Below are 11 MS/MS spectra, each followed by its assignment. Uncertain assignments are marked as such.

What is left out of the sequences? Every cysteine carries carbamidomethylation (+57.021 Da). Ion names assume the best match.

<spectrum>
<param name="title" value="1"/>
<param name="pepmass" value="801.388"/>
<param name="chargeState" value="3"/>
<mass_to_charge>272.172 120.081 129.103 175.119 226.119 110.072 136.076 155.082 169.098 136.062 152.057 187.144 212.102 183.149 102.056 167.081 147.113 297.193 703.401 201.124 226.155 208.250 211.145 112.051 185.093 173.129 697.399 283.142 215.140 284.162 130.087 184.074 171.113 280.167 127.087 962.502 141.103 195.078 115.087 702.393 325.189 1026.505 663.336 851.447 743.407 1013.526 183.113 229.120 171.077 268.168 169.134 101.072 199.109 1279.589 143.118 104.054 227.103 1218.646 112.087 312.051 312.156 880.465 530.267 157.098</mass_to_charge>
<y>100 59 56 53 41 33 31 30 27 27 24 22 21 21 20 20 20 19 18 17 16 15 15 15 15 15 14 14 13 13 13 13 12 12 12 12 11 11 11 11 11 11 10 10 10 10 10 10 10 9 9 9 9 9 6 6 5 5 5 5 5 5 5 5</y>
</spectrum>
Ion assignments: y2+ 272.172, y1+ 175.119, imm(E) 102.056, a2+ 171.113, b10-CH4SO+ 962.502, b10+ 1026.505, b2+ 199.109, imm(M) 104.054, imm(R-NH3) 112.087
Peptide call: TPRPGAVM[Oxidation]AEPS[Phospho]PMASILLDPR
How sure: 0.30
Other contenders: TPRPGAVM[Oxidation]AEPSPMAS[Phospho]ILLDPR (0.20); PPPHRPSDTSLGQHDRGYDGGR (0.10)
Precursor neutral mass: 2401.142 Da

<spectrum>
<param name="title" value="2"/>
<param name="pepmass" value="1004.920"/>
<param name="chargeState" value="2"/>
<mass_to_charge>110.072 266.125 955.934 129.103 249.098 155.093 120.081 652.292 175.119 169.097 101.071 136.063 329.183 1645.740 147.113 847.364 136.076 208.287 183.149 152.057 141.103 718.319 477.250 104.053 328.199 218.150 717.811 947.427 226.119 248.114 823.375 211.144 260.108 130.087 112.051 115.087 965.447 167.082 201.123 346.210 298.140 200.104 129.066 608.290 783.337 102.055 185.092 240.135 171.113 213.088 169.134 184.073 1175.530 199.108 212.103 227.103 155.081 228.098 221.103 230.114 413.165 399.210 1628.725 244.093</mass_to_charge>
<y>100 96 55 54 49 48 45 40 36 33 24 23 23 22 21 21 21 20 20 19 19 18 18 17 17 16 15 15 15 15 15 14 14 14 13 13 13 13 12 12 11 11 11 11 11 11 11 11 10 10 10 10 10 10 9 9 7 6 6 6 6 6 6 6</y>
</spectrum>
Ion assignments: imm(H) 110.072, b2+ 266.125, precursor-H3PO4++ 955.934, y1-H2O+ 129.103, b2-NH3+ 249.098, b12-H3PO4++ 652.292, imm(Q) 101.071, y3-NH3+ 329.183, y15-H3PO4+ 1645.740, y1+ 147.113, b13-H3PO4++ iso1 718.319, y4+ 477.250, imm(M) 104.053, y3-H2O+ 328.199, y2+ 218.150, b13-H3PO4++ 717.811, internal-QP 226.119, b2-H2O+ 248.114, y15-H3PO4++ 823.375, internal-QM 260.108, y1-NH3+ 130.087, y2-NH3+ 201.123, y3+ 346.210, internal-QA 200.104, y5+ 608.290, b14-H3PO4++ 783.337, imm(E) 102.055, b11-H3PO4+ 1175.530, internal-NE 244.093
Peptide call: HQPS[Phospho]RGSNEAEQMMQAK
How sure: 0.50
Other contenders: HQPSRGS[Phospho]NEAEQMMQAK (0.35)
Precursor neutral mass: 2007.825 Da

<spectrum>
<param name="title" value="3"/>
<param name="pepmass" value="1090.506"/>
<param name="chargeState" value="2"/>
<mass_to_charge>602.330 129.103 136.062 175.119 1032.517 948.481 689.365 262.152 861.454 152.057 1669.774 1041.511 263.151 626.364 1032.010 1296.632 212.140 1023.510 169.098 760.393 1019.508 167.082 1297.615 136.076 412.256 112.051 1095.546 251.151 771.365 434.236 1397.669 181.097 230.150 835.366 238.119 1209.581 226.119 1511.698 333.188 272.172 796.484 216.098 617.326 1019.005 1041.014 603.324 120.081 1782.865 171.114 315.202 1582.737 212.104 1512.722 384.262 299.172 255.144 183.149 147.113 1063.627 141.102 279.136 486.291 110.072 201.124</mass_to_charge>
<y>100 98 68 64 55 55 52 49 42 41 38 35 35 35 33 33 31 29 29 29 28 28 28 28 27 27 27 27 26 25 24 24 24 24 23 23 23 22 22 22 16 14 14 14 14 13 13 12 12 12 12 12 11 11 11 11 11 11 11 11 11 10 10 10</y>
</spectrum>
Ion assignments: -
Peptide call: unknown
Precursor neutral mass: 2178.997 Da

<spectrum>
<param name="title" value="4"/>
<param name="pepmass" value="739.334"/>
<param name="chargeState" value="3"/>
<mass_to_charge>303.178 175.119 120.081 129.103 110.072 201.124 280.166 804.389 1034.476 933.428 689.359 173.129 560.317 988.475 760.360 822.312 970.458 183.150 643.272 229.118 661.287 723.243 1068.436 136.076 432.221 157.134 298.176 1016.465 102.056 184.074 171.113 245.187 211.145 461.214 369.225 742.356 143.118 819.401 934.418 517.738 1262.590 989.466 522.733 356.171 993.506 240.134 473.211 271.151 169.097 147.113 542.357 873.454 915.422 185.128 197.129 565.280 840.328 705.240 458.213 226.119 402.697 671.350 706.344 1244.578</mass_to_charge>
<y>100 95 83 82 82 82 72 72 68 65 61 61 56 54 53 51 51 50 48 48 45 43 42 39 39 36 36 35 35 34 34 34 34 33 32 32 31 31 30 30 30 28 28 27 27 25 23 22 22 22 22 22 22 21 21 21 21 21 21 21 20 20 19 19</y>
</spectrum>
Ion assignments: -
Peptide call: unknown
Precursor neutral mass: 2214.980 Da

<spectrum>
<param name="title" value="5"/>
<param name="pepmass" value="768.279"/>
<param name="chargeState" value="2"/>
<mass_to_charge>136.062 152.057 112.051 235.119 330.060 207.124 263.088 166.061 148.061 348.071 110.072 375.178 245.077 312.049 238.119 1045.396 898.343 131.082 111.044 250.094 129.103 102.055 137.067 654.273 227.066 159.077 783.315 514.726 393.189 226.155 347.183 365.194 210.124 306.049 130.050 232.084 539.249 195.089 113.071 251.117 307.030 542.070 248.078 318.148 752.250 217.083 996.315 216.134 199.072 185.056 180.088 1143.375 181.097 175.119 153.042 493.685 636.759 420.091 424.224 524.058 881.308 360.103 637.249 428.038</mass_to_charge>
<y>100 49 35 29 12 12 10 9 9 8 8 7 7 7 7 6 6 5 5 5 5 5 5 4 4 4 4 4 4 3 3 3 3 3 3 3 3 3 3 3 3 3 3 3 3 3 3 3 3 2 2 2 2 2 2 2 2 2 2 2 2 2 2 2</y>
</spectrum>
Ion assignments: y2+ 263.088, y1+ 148.061, imm(H) 110.072, b4-H2O+ 375.178, y2-H2O+ 245.077, b3-H2O+ 238.119, y9-H3PO4+ 1045.396, a2+ 131.082, imm(E) 102.055, b2+ 159.077, b4+ 393.189, a4+ 365.194, y1-H2O+ 130.050, y9+ 1143.375
Peptide call: GTPHPKDT[Phospho]DDEDE
How sure: 0.70
Precursor neutral mass: 1534.543 Da

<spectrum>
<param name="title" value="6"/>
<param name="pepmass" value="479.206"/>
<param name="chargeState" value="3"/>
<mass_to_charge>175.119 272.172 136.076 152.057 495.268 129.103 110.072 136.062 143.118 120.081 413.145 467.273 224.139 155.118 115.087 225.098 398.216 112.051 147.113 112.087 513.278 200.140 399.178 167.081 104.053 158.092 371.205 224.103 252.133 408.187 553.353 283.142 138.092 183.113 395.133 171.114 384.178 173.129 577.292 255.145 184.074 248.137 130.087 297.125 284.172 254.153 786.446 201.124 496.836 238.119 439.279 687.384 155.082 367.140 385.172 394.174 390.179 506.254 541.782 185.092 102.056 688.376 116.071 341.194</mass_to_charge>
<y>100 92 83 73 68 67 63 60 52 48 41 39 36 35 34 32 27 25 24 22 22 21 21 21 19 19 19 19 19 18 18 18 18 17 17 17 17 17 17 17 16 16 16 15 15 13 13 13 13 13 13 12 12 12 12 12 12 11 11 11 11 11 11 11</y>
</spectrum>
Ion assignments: y1+ 175.119, y2+ 272.172, y5-H3PO4+ 495.268, imm(H) 110.072, imm(F) 120.081, imm(R-NH3) 112.087, b4+ 399.178, y1-NH3+ 158.092, internal-PGP 252.133, y2-NH3+ 255.145, y5-H3PO4++ 248.137, y5++ 297.125
Peptide call: HGFGTDDIS[Phospho]PGPR
How sure: 0.45
Other contenders: HGFGT[Phospho]DDISPGPR (0.05)
Precursor neutral mass: 1434.596 Da

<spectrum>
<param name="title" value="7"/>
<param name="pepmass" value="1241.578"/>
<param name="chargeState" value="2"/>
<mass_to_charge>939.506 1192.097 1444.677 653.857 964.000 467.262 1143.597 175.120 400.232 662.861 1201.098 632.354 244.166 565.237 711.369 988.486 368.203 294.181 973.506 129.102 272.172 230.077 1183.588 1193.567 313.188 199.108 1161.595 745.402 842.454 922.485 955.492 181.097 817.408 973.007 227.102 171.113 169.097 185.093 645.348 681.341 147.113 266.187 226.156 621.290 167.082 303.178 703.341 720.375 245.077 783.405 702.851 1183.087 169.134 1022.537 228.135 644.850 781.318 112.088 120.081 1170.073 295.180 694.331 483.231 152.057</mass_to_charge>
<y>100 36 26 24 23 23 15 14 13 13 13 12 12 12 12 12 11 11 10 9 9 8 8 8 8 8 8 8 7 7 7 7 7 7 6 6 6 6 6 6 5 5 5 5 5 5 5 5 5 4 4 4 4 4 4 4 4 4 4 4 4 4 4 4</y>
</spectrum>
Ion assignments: -
Peptide call: unidentified
Precursor neutral mass: 2481.141 Da

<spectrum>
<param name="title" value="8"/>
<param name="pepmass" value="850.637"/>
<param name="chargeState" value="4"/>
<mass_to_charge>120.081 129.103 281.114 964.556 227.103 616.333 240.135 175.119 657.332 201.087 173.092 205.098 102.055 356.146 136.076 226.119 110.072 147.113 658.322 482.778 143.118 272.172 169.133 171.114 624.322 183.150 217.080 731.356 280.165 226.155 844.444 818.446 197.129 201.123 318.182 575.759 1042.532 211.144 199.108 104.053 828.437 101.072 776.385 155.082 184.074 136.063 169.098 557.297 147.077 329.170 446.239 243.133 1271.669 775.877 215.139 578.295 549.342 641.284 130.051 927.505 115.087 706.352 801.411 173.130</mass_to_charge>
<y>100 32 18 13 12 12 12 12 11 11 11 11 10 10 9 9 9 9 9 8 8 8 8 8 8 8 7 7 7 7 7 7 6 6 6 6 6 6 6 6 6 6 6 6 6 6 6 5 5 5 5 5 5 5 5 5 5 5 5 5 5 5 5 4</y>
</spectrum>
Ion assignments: -
Peptide call: no peptide assigned
Precursor neutral mass: 3398.519 Da

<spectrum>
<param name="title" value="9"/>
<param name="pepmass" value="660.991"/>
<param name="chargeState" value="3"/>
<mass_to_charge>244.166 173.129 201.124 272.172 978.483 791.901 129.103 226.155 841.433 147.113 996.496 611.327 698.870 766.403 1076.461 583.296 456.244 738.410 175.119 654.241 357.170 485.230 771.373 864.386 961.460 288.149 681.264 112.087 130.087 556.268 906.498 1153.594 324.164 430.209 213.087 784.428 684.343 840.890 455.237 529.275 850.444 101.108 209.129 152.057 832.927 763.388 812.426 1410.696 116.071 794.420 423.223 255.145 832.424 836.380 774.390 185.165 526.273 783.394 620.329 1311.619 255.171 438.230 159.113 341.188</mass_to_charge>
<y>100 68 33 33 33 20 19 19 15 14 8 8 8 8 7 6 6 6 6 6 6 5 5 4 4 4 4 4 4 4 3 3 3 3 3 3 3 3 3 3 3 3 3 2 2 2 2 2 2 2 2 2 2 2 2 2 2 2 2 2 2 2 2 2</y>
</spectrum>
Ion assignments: -
Peptide call: none found
Precursor neutral mass: 1979.951 Da

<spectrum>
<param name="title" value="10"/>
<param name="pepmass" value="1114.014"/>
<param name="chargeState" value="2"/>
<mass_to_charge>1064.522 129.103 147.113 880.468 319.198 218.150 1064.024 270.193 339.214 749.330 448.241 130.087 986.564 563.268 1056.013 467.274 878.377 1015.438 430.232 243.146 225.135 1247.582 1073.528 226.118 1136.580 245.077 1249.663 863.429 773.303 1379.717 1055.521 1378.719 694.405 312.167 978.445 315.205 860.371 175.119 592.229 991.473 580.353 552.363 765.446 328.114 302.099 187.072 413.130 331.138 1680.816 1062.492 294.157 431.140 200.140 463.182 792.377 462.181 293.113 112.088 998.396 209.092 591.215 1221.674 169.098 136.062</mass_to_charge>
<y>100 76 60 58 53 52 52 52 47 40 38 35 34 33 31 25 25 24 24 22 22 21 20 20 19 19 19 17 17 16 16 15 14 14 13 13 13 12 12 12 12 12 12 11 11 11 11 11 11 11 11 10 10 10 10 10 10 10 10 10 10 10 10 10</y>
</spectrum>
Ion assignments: -
Peptide call: no confident match
Precursor neutral mass: 2226.013 Da

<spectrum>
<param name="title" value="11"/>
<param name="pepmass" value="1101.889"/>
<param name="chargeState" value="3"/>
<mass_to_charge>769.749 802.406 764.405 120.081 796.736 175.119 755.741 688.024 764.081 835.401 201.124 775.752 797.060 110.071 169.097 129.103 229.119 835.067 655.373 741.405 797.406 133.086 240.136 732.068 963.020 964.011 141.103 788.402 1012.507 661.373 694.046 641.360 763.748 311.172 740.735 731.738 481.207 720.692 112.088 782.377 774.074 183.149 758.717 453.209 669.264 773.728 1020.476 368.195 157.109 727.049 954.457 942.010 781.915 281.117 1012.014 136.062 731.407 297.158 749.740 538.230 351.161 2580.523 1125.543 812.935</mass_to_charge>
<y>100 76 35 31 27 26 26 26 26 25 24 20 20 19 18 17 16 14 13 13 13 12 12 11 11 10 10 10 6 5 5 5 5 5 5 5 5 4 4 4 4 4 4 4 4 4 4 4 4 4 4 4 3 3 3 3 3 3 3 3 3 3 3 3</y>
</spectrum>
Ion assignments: -
Peptide call: not identified
Precursor neutral mass: 3302.645 Da

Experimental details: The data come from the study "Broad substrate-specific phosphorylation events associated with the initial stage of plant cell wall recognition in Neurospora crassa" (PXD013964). The sample comes from Neurospora crassa. The study asks how Neurospora crassa changes protein phosphorylation in the first minutes after sensing plant cell wall-related sugars. Sucrose-grown wild-type mycelium was starved briefly, then shifted for 2 min to D-galacturonic acid plus L-rhamnose, D-glucose, D-xylose, cellobiose or glucomannodextrins, or kept for 1 h without carbon, with 4 biological replicates. Global proteome and IMAC-enriched phosphoproteome were measured label-free. Digestion enzyme: trypsin. Acquired on Q Exactive.